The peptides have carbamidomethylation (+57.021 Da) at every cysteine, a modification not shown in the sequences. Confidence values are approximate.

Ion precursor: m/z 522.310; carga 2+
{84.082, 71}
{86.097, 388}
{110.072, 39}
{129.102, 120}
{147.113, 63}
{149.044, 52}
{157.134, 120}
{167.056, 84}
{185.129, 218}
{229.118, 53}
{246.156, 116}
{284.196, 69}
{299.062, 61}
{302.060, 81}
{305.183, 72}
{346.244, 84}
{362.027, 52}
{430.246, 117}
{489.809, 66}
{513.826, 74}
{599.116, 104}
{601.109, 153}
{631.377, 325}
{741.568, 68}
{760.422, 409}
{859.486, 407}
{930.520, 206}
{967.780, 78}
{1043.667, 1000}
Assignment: IAVEGLDAKK (99%)
PTMs: none
Theoretical neutral mass: 1042.6023 Da
Bond coverage: 6 of 9
Peaks accounted for: Imm-K-NH3 84.082; Imm-L/I 86.097; y_1-H2O 129.102; y_1 147.113; a_2 157.134; b_2 185.129; int(VE) 229.118; b_3 284.196; y_3 346.244; y_8²⁺ 430.246; y_6 631.377; y_7 760.422; y_8 859.486; y_9 930.520

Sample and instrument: organism=Salmonella enterica subsp. enterica serovar Typhimurium str. 14028S. Conditions of this sample: strain: 14028s (NCTC 12023); genotype: wild type; material: whole cell lysate; treatment: growth temperature 20 °C; medium: LB medium. Proteolysis: trypsin. Tandem mass spectra were obtained on Q Exactive.